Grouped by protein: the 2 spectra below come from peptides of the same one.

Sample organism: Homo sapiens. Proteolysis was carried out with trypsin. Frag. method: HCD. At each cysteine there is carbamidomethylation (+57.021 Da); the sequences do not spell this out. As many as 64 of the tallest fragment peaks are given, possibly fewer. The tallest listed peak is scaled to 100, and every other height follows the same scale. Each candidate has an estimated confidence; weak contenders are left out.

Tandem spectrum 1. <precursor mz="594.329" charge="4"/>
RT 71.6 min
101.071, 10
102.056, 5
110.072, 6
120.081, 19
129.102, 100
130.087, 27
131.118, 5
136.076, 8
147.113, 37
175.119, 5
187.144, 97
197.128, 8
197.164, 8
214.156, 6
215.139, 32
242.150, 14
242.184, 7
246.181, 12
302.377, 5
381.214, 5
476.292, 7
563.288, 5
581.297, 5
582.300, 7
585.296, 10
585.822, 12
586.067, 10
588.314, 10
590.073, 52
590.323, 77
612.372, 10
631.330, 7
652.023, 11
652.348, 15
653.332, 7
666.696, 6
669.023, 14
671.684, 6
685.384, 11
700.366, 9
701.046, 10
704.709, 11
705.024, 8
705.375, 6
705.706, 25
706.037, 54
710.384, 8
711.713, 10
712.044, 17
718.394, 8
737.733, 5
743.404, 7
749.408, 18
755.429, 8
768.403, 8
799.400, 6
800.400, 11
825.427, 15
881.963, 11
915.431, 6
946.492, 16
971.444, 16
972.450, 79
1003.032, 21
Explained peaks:
y1 147.11
y2 246.18
y4 476.29
y6 718.39
y12++ 768.40
y13++ 825.43
y14++ 881.96
y14+++ 588.31
y15++ 946.49
y15+++ 631.33
y16++ 1003.03
y16+++ 669.02
y17+++ 711.71
y18+++ 749.41
b2 242.18
b5 612.37
b12++ 755.43
b17+++ 710.38
b18+++ 743.40
y1-H2O 129.10
y1-NH3 130.09
prec-NH3++++ 590.07
immonium Q 101.07
immonium E 102.06
immonium F 120.08
prec-NH3++++ M+1 590.32
y17+++ M+1 712.04
Hits:
  KLQLELNQEREKFNQMVVK 0.99

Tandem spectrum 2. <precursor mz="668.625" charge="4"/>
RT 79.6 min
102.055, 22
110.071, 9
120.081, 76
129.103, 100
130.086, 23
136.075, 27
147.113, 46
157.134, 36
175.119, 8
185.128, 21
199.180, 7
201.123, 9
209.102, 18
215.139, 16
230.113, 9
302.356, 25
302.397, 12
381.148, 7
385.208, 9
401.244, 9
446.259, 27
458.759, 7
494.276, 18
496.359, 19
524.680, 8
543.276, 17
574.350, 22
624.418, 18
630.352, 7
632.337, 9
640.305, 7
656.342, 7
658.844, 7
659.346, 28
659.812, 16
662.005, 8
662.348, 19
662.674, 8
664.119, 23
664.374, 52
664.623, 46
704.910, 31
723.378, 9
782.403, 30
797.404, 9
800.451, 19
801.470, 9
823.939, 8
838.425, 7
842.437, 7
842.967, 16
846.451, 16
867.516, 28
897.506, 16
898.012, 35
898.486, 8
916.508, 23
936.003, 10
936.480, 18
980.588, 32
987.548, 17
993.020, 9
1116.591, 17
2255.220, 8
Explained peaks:
y1 147.11
y4 446.26
y5 574.35
y7 801.47
y7++ 401.24
y8 916.51
y8++ 458.76
y9 987.55
y9++ 494.28
y10 1116.59
y11++ 632.34
y14++ 782.40
y15++ 846.45
b4 496.36
b5 624.42
b7 867.52
b8 980.59
b12++ 704.91
b14++ 842.97
b16++ 936.00
b17++ 993.02
b17+++ 662.35
y1-H2O 129.10
y1-NH3 130.09
y8-H2O 898.49
y12-H2O++ 658.84
y12-NH3++ 659.35
y13-NH3++ 723.38
prec-H2O++++ 664.12
prec-NH3++++ 664.37
internal-TQ 230.11
immonium E 102.06
immonium F 120.08
prec-NH3++++ M+1 664.62
Hits:
  RLLLQNELKTQAFEADNLKGLEK 0.99

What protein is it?
Rho-associated protein kinase 1 (ROCK1, Q13464).

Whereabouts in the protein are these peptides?
RLLLQNELKTQAFEADNLKGLEK (783-805), KLQLELNQEREKFNQMVVK (1036-1054).

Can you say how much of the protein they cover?
They account for 42 of the protein's 1354 residues (3%).